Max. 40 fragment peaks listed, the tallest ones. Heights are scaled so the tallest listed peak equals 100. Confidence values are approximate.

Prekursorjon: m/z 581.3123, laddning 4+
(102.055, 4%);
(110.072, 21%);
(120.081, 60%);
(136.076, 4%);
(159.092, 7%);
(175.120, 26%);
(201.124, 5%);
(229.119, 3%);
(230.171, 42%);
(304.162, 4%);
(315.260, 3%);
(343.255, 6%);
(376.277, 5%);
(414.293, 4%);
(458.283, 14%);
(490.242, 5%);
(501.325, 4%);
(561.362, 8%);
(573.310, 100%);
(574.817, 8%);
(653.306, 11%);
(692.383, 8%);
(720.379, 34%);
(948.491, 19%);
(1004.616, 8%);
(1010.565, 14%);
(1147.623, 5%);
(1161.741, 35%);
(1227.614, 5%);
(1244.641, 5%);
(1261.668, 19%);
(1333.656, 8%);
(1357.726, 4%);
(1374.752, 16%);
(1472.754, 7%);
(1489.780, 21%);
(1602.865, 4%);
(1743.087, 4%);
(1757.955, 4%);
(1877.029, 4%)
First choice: (tmt)-LDDFLDLNHK(tmt)YWER (prob. 0.99)
Modified residues: a TMT 6/10/11-plex tag on the N-terminus and a TMT 6/10/11-plex tag on K10 | Share of listed intensity explained: 83% | From protein: Ubiquitin-like domain-containing CTD phosphatase 1 (UBLCP1, Q8WVY7) | Location: 297-310 | Protein's organism: Homo sapiens
Peak labels: 175.120 [y1]; 304.162 [y2]; 490.242 [y3]; 653.306 [y4]; 1010.565 [y5]; 1147.623 [y6]; 1261.668 [y7]; 1374.752 [y8]; 1489.780 [y9]; 1602.865 [y10]; 343.255 [b1]; 458.283 [b2]; 573.310 [b3]; 720.379 [b4]; 948.491 [b6]; 1244.641 [y7-NH3]; 1357.726 [y8-NH3]; 1472.754 [y9-NH3]; 315.260 [a1]; 692.383 [a4]; 201.124 [int LD-CO]; 229.119 [int LD]; 102.055 [immonium E]; 110.072 [immonium H]; 120.081 [immonium F]; 136.076 [immonium Y]; 159.092 [immonium W]; 230.171 [cleaved tag]

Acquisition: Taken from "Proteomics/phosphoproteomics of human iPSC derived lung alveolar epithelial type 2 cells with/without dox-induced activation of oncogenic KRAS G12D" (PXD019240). The sample under study is from Homo sapiens. Sample details: strain: iPSC line with NKX2-1 GFP and SFTPC tdTomato reporters; material: iPSC-derived alveolar epithelial type 2 cells; genotype: doxycycline-inducible KRAS G12D in AAVS1; extract: whole proteome; tmt mix: doxycycline vs vehicle. Digestion of the proteins employed trypsin. Spectrometer: Q Exactive HF-X. Note that fragments of known charge are reported as if singly charged.